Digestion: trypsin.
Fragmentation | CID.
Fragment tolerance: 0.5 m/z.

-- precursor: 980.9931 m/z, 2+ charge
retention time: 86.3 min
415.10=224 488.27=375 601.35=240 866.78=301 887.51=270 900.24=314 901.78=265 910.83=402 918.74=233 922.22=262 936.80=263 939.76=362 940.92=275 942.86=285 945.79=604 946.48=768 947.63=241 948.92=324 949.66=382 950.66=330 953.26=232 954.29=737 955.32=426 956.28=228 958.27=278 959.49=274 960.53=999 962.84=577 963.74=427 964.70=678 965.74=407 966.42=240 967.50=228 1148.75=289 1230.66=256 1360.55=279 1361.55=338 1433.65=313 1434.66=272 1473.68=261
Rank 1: [Carbamidomethyl]-IEDLGDSMEEALILDIK, probability 0.25
Neutral mass: 1959.972 Da
Explained peaks: {"488.27": "y4", "1433.65": "y13", "1360.55": "b12", "1434.66": "y13 iso1", "1473.68": "b13", "601.35": "y5", "415.10": "b3"}